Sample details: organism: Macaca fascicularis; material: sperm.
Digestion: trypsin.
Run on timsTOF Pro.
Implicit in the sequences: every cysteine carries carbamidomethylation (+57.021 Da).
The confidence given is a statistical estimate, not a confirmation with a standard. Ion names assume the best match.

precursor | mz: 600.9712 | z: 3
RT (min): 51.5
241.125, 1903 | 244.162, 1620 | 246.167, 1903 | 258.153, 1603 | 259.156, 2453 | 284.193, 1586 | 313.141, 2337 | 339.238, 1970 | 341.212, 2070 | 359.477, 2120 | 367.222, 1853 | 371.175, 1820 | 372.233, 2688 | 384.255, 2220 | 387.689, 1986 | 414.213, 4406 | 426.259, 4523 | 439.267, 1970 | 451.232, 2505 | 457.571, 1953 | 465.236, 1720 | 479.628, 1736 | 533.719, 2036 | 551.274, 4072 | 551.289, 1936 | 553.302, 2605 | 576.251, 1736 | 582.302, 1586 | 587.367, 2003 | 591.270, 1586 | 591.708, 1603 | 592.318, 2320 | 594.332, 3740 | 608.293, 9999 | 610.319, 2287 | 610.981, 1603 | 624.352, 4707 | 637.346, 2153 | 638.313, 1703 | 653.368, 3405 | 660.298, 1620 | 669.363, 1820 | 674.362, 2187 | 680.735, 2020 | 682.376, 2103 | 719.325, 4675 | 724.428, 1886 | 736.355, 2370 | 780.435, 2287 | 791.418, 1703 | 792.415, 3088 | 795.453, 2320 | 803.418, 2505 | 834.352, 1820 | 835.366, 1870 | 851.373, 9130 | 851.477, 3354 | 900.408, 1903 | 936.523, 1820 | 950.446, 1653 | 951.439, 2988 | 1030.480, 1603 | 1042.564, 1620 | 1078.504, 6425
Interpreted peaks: y5+ 551.274 | y6+ 608.293 | y7+ 736.355 | y8+ 851.373 | y9+ 950.446 | y11+ 1078.504 | b4+ 414.213 | b6+ 624.352 | b8+ 780.435 | b9+ 851.477 | y2-H2O+ 258.153 | y6-NH3+ 591.270 | y7-NH3+ 719.325 | y8-NH3+ 834.352
What it could be:
1. AVWGPLVGAVDQGTSSTR, near certain, 99%
Modifications: none | Chemical formula: C78H125N23O26 | Theoretical neutral mass: 1799.9166 Da | Precursor error: -13.8 ppm | Matched intensity: 35% | Neutral mass: 1799.892 Da | Residues whose order the peaks leave open: A1-G4, P5-L6, T14-R18